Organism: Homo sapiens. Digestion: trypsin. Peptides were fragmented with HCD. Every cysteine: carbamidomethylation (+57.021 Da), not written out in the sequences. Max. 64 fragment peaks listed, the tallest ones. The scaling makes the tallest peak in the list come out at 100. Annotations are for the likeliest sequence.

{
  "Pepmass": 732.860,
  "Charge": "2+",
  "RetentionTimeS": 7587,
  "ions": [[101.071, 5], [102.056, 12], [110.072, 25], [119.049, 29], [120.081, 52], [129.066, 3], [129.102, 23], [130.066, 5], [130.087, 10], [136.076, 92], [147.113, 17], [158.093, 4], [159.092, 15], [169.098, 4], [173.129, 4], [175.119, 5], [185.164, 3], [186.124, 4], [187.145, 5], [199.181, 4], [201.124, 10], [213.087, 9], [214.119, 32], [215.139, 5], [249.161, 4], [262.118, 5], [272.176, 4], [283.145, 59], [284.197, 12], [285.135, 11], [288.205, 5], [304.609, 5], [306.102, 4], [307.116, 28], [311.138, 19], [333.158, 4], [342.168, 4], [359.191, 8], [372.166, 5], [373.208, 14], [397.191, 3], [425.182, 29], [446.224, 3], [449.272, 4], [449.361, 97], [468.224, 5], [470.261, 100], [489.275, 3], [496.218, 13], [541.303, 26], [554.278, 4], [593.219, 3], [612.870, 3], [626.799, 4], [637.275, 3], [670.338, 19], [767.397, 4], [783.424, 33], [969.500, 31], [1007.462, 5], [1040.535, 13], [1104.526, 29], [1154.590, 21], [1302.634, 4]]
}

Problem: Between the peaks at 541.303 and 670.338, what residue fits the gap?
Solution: Difference 129.035, in line with glutamate (E) (residue mass 129.043).

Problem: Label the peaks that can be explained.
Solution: 147.113: y1 | 373.208: y3 | 470.261: y4 | 541.303: y5 | 670.338: y6 | 783.424: y7 | 969.500: y8 | 1040.535: y9 | 1154.590: y10 | 311.138: b2 | 425.182: b3 | 496.218: b4 | 129.102: y1-H2O | 130.087: y1-NH3 | 283.145: a2 | 397.191: a3 | 468.224: a4 | 169.098: int(AP) | 262.118: int(FN) | 333.158: int(FNA) | 372.166: int(NAW) | 102.056: imm E | 120.081: imm F | 136.076: imm Y | 159.092: imm W

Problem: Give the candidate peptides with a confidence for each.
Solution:
1. YFNAWLEAPPEK (99%)

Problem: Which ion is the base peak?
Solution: Identity of m/z 470.261: y4 - the last 4 residues (PPEK), charge 1+.